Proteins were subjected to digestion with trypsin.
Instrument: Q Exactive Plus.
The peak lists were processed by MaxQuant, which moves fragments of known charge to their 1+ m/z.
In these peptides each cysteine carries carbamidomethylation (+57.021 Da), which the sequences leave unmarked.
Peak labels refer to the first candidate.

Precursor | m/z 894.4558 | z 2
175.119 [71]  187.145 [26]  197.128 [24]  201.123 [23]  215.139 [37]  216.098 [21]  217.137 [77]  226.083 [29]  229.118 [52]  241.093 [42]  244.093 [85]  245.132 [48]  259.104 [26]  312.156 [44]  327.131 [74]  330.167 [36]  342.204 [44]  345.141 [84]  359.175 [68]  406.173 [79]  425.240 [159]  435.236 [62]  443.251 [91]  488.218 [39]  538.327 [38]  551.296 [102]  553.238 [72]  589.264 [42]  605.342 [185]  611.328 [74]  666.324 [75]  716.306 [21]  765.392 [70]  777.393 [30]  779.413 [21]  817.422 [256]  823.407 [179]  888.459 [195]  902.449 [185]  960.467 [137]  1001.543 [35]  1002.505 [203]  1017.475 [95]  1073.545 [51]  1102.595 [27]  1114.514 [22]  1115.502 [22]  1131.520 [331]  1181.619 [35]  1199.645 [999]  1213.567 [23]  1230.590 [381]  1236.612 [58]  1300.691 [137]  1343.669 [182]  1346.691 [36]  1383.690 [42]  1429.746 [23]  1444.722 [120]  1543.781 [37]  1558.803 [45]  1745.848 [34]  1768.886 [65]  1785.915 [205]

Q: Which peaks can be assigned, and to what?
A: y1 +R = 175.119, y3 +PY = 435.236, y5 +GL = 605.342, y7 +PD = 817.422, y8 +A = 888.459, y9 +L = 1001.543, y10 +T = 1102.595, y11 +P = 1199.645, y12 +T = 1300.691, y13 +E = 1429.746, y14 +N = 1543.781, b2 +ML = 245.132, b3 +N = 359.175, b4 +E = 488.218, b5 +T = 589.264, a2 = 217.137, int. NET-H2O = 327.131, int. NET = 345.141

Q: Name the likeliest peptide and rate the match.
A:
  MLNETPTLAPDGLPYR [near certain]

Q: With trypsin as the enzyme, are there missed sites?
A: There are none.

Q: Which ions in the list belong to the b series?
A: b2, b3, b4 and b5.

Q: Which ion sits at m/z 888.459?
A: Ion y8 is the peak at m/z 888.459: the last 8 residues (APDGLPYR), charge 1+.

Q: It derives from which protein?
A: Aldose 1-epimerase (galM, A0AAW6NZK3), residues 1 to 16 (not unique: other genes encoding it, 2).